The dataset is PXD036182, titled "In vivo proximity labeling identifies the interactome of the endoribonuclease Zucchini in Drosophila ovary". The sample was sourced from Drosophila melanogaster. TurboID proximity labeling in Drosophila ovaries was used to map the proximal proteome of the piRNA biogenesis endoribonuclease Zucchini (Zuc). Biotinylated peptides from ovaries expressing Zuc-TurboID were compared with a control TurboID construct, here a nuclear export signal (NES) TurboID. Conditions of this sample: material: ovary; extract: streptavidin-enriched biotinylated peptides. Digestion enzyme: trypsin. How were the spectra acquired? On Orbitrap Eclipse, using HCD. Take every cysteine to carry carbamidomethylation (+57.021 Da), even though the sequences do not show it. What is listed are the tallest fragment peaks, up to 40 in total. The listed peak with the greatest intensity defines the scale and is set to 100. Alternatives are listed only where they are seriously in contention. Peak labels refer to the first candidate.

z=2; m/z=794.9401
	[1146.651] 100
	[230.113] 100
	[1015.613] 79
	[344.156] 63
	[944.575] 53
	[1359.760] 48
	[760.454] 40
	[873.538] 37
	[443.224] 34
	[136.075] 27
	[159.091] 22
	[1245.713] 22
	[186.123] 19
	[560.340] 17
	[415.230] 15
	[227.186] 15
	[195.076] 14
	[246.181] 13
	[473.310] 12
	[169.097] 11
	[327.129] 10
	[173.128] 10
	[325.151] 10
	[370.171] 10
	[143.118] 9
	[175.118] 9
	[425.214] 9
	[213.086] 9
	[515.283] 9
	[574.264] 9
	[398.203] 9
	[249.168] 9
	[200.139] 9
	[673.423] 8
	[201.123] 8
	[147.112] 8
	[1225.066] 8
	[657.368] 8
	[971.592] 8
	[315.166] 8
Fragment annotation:
ion	m/z
y1	147.11
y2	246.18
y4	473.31
y5	560.34
y6	673.42
y7	760.45
y8	873.54
y9	944.58
y10	1015.61
y11	1146.65
y12	1245.71
y13	1359.76
b2	230.11
b3	344.16
b4	443.22
b5	574.26
b2-NH3	213.09
b3-NH3	327.13
b4-H2O	425.21
a4	415.23
int. LS-CO	173.13
int. LS	201.12
int. ISN	315.17
Proposed peptide: TQNVMAALSISNIVK [99%]
Modifications: none
Formula: C68H121N19O22S
Calculated mass: 1587.8654 Da
Intensity explained: 78%
Bonds covered: 12 of 14
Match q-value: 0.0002
Protein: T-complex protein 1 subunit alpha (CCT1, P12613)
Residues: 22-36
Species: Drosophila melanogaster
Measured neutral mass: 1587.866 Da
Stretches of unproven order: T1-Q2, N12-I13